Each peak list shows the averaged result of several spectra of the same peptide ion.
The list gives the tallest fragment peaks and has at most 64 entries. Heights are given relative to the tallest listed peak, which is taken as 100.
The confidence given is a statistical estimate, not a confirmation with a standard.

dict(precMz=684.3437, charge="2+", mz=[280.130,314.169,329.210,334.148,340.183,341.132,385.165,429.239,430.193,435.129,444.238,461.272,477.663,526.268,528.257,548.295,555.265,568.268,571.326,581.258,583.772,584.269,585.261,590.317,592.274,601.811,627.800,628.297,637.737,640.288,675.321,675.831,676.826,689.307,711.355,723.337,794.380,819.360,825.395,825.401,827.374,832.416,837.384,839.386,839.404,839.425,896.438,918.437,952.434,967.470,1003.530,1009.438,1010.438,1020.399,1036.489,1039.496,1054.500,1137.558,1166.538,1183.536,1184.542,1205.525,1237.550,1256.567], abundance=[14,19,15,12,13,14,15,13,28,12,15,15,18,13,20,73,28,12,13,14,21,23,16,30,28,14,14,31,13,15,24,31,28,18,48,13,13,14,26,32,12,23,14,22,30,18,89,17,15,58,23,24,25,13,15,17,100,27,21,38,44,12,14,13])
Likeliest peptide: IAESAANYSNLSK (99%)
PTMs: none | Monoisotopic mass: 1366.6729 Da | Order not shown by the fragments: N10-K13
Ion assignments: 461.272: y4, 548.295: y5, 711.355: y6, 825.401: y7, 896.438: y8, 967.470: y9, 1054.500: y10, 1183.536: y11, 592.274: y11²⁺, 627.800: y12²⁺, 314.169: b3, 329.210: y3-H2O, 444.238: y4-NH3, 1036.489: y10-H2O, 1166.538: y11-NH3, 583.772: y11-NH3²⁺, 1237.550: y12-NH3, 640.288: b7-NH3, 675.321: precursor-H2O²⁺, 675.831: precursor-NH3²⁺, 584.269: y11-NH3²⁺ iso1, 1184.542: y11 iso1

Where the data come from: The sample was taken from Zea mays. Dissociation method: CID.